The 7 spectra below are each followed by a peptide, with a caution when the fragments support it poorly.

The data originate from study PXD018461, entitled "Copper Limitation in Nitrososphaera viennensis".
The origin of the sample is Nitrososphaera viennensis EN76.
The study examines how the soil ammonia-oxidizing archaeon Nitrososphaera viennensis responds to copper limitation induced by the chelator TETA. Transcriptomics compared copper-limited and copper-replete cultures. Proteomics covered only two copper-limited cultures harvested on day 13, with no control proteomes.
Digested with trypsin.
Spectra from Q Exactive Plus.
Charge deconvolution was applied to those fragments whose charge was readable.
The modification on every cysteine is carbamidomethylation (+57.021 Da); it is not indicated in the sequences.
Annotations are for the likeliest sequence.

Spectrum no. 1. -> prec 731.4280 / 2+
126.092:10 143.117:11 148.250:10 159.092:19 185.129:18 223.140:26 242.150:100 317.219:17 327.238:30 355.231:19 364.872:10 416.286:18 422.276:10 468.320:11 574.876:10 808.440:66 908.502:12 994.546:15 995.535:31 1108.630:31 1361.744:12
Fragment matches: {"immonium K(ac)-NH3": 126.092, "immonium K(ac)": 143.117, "b2": 185.129, "b3": 242.150, "y2": 317.219, "a4": 327.238, "b4": 355.231, "y3": 416.286, "b5": 468.320, "y7": 808.440, "y9": 994.546}
Rank 1: LAGLLSVFGGMVK[Acetyl]K
Match confidence: high

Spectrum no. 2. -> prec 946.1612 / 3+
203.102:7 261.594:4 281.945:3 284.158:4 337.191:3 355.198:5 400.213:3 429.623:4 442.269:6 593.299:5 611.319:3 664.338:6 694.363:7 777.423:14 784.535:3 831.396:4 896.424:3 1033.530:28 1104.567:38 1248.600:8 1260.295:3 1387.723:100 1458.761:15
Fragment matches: {"b2": 203.102, "int(PSV)": 284.158, "int(APSV)": 355.198, "y5": 593.299, "y6": 664.338, "y14²⁺": 694.363, "y7": 777.423, "y10": 1033.530, "y11": 1104.567, "y14": 1387.723, "y15": 1458.761}
Rank 1: TTM[Oxidation]SDSLLAASGIIAPSVAGQALALDSMK at M+1
Match confidence: high

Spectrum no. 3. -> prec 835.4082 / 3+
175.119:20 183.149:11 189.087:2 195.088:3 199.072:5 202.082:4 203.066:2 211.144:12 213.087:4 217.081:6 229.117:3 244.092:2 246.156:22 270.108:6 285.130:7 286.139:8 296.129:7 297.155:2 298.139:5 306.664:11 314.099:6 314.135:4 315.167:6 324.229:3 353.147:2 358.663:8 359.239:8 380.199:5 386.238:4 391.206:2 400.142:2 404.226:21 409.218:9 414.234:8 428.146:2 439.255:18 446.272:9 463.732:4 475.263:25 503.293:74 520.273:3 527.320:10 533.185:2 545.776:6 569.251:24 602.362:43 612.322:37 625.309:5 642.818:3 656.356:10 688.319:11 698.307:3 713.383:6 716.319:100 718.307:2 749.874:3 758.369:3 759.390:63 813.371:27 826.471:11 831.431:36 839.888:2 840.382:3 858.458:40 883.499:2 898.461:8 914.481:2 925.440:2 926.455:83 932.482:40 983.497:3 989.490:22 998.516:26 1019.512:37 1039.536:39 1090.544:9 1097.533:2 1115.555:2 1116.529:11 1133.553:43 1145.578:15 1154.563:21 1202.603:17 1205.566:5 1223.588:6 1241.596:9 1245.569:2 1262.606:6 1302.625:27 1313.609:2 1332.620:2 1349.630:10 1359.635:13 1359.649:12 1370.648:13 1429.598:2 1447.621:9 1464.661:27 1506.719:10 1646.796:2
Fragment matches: {"y1": 175.119, "int(PL-CO)": 183.149, "int(ST)": 189.087, "b2": 195.088, "int(SE-H2O)": 199.072, "int(NS)": 202.082, "int(DS)": 203.066, "int(PL)": 211.144, "int(SE)": 217.081, "int(ID)": 229.117, "int(EN)": 244.092, "y2": 246.156, "b5²⁺": 285.130, "int(PLI)": 324.229, "b6²⁺": 358.663, "y3": 359.239, "b4-H2O": 391.206, "b4": 409.218, "int(PLID)": 439.255, "y4": 446.272, "b8²⁺": 463.732, "y5": 503.293, "b9²⁺": 520.273, "b5": 569.251, "y6": 602.362, "a6": 688.319, "b6-H2O": 698.307, "b6": 716.319, "b7": 813.371, "y8": 831.431, "a8": 898.461, "b8": 926.455, "y9": 932.482, "y10": 1019.512, "b9": 1039.536, "y11-NH3": 1116.529, "y11": 1133.553, "b10": 1154.563, "b11-H2O": 1223.588, "b11": 1241.596, "y12-NH3": 1245.569, "y12": 1262.606, "y13": 1349.630, "b12": 1370.648, "y14-NH3": 1447.621, "y14": 1464.661}
Rank 1: HGTICFPLIDSENSTNDVGSIAR at M+1
Match confidence: high

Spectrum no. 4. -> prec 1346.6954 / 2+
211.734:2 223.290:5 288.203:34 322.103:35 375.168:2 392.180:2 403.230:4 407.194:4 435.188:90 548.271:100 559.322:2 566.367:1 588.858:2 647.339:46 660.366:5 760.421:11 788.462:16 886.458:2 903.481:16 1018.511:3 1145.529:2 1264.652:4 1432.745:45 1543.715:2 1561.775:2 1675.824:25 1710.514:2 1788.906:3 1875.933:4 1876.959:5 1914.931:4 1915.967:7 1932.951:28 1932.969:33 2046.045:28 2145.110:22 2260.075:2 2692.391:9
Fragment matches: {"y2": 288.203, "b2": 322.103, "y3": 403.230, "a3": 407.194, "b3": 435.188, "b4": 548.271, "y5": 559.322, "b5": 647.339, "y6": 660.366, "b6": 760.421, "y7": 788.462, "b8-H2O": 886.458, "y8": 903.481, "y9": 1018.511, "y11": 1264.652, "y13": 1432.745, "y14": 1561.775, "y15": 1675.824, "y16": 1788.906, "y17": 1875.933, "y18": 1932.969, "y19": 2046.045, "y20": 2145.110, "p": 2692.391}
Rank 1: [Carbamyl]-DYLIVIGSLNEPAFVDDKTGVDLR
Match confidence: high

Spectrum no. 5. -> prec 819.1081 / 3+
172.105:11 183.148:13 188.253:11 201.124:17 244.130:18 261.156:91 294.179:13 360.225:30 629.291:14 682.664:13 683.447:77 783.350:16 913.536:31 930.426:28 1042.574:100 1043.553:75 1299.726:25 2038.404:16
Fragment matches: {"b1": 172.105, "int(TV)": 201.124, "y2-NH3": 244.130, "y2": 261.156, "y3": 360.225, "b6": 629.291, "y6": 683.447, "b8": 783.350, "y8": 913.536, "b9": 930.426, "y9": 1042.574, "y12": 1299.726}
Rank 1: [Carbamyl]-KGDEVGPGFILGTVEETPLLVNK
Match confidence: low

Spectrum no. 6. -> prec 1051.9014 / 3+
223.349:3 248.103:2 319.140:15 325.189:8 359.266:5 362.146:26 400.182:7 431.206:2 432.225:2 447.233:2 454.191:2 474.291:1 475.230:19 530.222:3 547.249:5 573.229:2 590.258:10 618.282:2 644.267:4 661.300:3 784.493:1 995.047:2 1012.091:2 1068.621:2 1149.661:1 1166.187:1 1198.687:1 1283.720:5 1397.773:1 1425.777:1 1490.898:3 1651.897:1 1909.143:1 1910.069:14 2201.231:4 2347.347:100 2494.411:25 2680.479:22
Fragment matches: {"b2": 248.103, "int(PNL)": 325.189, "y3": 359.266, "b3": 362.146, "int(GNID)": 400.182, "a4": 447.233, "y4": 474.291, "b4": 475.230, "b5-NH3": 573.229, "b5": 590.258, "b6-NH3": 644.267, "b6": 661.300}
Rank 1: [Carbamyl]-FGNIDAFPNLLGGGLAVKEEREPLVDVIK
Match confidence: low

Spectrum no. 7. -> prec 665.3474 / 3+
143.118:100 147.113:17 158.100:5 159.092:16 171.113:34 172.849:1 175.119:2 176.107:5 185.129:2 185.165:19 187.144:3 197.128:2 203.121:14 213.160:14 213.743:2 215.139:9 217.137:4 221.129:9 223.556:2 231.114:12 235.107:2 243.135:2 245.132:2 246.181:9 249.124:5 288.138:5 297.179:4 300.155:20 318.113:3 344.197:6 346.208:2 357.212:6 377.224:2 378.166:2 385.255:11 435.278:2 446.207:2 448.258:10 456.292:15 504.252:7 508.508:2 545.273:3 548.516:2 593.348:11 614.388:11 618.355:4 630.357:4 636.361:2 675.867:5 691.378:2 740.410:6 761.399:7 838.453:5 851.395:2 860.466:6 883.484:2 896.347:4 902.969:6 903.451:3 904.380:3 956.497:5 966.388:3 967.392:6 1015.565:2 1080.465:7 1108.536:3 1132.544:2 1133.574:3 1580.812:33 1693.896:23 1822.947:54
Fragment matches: {"a2": 143.118, "y1": 147.113, "b2": 171.113, "int(IT-CO)": 187.144, "int(IT-H2O)": 197.128, "int(IT)": 215.139, "int(IE)": 243.135, "y2": 246.181, "b3": 300.155, "int(DAM)": 318.113, "y3": 377.224, "int(KDAM)": 446.207, "y4": 448.258, "y5-H2O": 545.273, "y10²⁺": 618.355, "y11²⁺": 675.867, "y6": 691.378, "y7": 838.453, "y15-H2O²⁺": 902.969, "y15-NH3²⁺": 903.451, "y13": 1580.812, "y14": 1693.896, "y15": 1822.947}
Rank 1: GIEITEDRQLFKDAMVK at M+1
Match confidence: high